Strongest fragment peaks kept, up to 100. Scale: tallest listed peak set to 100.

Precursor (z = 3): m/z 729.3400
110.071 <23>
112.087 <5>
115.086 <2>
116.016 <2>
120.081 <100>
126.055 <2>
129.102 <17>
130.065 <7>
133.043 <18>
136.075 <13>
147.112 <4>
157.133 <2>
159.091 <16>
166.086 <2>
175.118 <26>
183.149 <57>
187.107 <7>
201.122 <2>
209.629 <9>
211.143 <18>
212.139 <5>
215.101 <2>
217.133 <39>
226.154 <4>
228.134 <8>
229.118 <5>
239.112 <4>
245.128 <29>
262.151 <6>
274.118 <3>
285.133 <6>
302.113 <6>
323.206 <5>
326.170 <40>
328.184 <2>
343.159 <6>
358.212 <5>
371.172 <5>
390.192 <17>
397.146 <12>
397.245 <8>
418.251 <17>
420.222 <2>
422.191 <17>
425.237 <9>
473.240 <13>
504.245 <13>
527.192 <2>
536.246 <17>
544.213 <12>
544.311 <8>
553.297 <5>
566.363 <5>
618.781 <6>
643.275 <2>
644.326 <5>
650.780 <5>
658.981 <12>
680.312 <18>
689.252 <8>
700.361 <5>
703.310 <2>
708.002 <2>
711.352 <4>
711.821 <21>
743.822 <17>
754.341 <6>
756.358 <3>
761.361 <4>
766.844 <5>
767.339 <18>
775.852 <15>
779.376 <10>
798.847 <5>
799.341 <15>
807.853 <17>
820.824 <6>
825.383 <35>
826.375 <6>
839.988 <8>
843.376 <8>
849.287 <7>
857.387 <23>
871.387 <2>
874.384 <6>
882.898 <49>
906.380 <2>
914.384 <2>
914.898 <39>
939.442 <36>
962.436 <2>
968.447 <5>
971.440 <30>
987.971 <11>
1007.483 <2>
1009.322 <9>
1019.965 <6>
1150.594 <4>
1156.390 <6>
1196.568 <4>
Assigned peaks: 112.087 immonium R-NH3; 120.081 immonium F; 136.075 immonium Y; 159.091 immonium W; 175.118 y1; 183.149 int PL-CO; 187.107 int DV-CO; 201.122 int LD-CO; 209.629 y3 2+; 211.143 int PL; 215.101 int DV; 217.133 a2; 228.134 int VQ; 229.118 int LD; 245.128 b2; 326.170 int PLD; 328.184 int LDV; 343.159 int DVQ; 358.212 b3; 390.192 y6-CH4SO 2+; 418.251 y3; 422.191 y6 2+; 425.237 int PLDV; 473.240 b4; 504.245 y8-CH4SO 2+; 536.246 y8 2+; 544.213 int QWND; 553.297 int PLDVQ; 618.781 y10-CH4SO 2+; 650.780 y10 2+; 680.312 y5; 700.361 b6; 708.002 prec-CH4SO 3+; 711.821 y11-CH4SO 2+; 743.822 y11 2+; 775.852 y12-CH4SO 2+; 779.376 y6-CH4SO; 798.847 y12-H2O 2+; 799.341 y12-NH3 2+; 807.853 y12 2+; 825.383 y13-CH4SO 2+; 843.376 y6; 857.387 y13 2+; 882.898 y14-CH4SO 2+; 906.380 y14-NH3 2+; 914.898 y14 2+; 939.442 y15-CH4SO 2+; 962.436 y15-H2O 2+; 971.440 y15 2+; 987.971 y16-CH4SO 2+; 1007.483 y8-CH4SO; 1019.965 y16 2+
Putative IDs:
  FPLDVQWNDLDYM[+15.9949]DSRR - 99%
PTMs: oxidation on M13; Chemical formula: C96H140N26O31S; Mass error: +3.8 ppm; Share of listed intensity explained: 75%; Source protein: Lysosomal alpha-glucosidase (GAA, P10253); Position in protein: 396-412; Taxon: Homo sapiens; Observed mass: 2184.998 Da

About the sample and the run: The sample was prepared from Homo sapiens. Sample details: material: urine; clinical group: healthy; extract: protein fraction (ultrafiltration retentate, digested); fraction: fraction 6; method: LC-MS/MS, Q Exactive. The method of fragmentation was HCD.